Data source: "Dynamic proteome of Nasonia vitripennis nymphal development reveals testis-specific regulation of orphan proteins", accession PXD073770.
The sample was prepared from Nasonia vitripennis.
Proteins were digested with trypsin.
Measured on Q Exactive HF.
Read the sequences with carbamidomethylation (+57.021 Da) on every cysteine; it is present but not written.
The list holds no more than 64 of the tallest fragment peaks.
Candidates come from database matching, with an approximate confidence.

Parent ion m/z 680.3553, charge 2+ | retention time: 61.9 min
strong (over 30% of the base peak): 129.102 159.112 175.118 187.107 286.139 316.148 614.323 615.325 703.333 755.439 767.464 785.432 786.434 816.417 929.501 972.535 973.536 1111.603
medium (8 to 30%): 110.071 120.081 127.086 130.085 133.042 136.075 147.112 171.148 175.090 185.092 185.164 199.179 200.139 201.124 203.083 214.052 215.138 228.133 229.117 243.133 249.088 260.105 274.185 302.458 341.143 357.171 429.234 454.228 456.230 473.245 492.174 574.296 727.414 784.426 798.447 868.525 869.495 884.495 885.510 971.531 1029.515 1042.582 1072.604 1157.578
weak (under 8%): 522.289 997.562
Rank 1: TM(+15.99)NELPELLQR
Estimated confidence: 0.90
Alternative assignments: none found
Modifications: oxidation on M2 | Elemental formula: C57H98N16O20S | Monoisotopic mass: 1358.6864 Da | Error: +7.1 ppm | Bonds covered: 5 of 10 | Order taken from the database: T1-M2, P6-Q10
Peak labels:
mz,ion
175.118,y1
185.092,b2-64
249.088,b2
492.174,b4
755.439,y6
868.525,y7
997.562,y8
1111.603,y9
Probably co-isolated: SVEILLETPNSR, 2+, precursor 679.37. Ions: b2 187.107, b3 316.148, b4 429.234, y4 473.245, y5 574.296, y6 703.333, y7 816.417, y8 929.501, y9 1042.582